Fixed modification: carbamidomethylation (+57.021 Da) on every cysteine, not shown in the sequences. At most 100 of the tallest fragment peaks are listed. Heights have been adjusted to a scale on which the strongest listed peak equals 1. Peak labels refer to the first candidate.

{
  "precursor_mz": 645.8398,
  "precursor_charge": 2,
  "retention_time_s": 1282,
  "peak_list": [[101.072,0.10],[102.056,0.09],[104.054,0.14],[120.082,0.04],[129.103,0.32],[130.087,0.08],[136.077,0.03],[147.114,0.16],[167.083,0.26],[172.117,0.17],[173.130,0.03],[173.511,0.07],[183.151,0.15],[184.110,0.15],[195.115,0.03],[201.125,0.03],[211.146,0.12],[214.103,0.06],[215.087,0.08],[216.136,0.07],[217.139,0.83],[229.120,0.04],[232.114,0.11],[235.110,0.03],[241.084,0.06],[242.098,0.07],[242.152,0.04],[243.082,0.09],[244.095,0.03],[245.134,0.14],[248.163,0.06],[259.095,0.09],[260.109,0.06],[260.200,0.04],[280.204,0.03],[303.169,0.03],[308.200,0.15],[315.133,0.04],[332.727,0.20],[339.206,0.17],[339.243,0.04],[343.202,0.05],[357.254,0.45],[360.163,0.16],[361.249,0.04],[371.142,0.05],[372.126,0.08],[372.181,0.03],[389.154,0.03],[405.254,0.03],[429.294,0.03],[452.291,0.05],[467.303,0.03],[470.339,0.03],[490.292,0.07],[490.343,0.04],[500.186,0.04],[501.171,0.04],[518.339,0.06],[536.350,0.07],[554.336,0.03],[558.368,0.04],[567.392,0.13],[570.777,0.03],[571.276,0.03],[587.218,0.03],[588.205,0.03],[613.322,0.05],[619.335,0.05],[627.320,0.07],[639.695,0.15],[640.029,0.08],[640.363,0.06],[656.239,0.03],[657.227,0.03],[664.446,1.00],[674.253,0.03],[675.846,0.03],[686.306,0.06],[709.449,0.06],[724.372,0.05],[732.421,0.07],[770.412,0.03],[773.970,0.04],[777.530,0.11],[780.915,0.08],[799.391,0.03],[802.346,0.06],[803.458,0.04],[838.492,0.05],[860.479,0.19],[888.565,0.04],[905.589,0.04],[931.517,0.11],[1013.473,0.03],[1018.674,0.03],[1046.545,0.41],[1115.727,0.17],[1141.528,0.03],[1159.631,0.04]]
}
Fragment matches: 217.139: a2+, 1046.545: y10+, 129.103: y1-H2O+, 860.479: y8+, 147.114: y1+, 360.163: b3+, 104.054: Imm-M, 245.134: b2+, 931.517: y9+, 102.056: Imm-E, 130.087: y1-NH3+, 732.421: y6+, 490.292: y4+, 248.163: y2+, 619.335: y5+, 361.249: y3+, 803.458: y7+, 315.133: internal-DAGA, 1159.631: y11+, 242.152: internal-GAL, 372.181: internal-LEE, 244.095: internal-DAG
Best candidate: MIDAGALEEITK
P(correct): 99%
Modified residues: none
Molecular formula: C55H95N13O20S
Mass error: +8.8 ppm
Matched intensity: 33%
Backbone bonds with an ion: 11 of 11
Species: Saccharomyces cerevisiae
Termini: one end was not made by the enzyme

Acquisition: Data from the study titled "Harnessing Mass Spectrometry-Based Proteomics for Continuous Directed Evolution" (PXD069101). Source organism: Saccharomyces cerevisiae. Sample details: method: nano C18 LC, Orbitrap Fusion DDA, label-free. The digest was prepared with trypsin. Fragmentation type: HCD.